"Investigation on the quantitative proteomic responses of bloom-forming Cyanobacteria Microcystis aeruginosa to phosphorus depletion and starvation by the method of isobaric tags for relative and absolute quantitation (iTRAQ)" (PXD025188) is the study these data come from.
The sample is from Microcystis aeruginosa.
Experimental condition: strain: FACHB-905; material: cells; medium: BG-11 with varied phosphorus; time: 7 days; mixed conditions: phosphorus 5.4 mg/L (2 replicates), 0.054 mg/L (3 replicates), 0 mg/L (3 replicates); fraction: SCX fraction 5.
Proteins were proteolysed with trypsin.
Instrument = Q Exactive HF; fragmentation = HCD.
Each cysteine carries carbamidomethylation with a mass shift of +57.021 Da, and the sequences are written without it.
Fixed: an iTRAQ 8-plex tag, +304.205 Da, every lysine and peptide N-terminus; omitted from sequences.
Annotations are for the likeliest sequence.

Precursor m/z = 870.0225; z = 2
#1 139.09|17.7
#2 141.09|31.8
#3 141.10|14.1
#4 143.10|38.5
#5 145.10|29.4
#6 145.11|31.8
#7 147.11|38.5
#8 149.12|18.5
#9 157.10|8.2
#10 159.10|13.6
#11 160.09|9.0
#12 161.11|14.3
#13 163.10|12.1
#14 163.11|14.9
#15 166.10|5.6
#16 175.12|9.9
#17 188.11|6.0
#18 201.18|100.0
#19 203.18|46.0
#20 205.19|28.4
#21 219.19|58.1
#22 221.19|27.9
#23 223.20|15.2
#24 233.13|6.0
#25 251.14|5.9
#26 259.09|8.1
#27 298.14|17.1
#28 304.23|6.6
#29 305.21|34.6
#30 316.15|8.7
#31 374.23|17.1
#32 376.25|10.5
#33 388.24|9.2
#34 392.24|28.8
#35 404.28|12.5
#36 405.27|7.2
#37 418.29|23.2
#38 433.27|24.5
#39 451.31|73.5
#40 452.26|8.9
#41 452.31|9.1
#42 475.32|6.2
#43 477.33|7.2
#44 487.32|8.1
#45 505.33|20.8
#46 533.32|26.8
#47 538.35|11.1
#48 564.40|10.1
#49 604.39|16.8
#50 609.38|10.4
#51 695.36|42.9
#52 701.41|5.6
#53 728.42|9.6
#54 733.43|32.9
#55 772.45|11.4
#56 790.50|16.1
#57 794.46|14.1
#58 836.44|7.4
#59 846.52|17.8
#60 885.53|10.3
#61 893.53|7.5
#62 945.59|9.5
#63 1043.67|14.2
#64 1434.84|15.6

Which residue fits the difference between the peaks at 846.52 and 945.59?
Between the peaks lies a gap of 99.07, matching valine (V), for which the residue mass is 99.07.

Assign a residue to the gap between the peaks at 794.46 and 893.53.
Delta = 99.07; match: valine (V) (residue mass 99.07).

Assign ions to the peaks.
y1 +K	451.31
y2 +S	538.35
y3 +A	609.38
y5 +GQ	794.46
y6 +V	893.53
b1 +S	392.24
b2 +I	505.33
b3 +V	604.39
b4 +E	733.43
b5 +I	846.52
b6 +V	945.59
b2-18	487.32
a2	477.33
intact tag	305.21

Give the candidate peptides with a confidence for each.
SIVEIVGQASK [0.90]

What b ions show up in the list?
b1, b2, b3, b4, b5 and b6.

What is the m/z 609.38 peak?
m/z 609.38 is identified as y3, representing the last 3 residues (ASK), charge 1+.

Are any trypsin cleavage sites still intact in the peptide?
None were missed.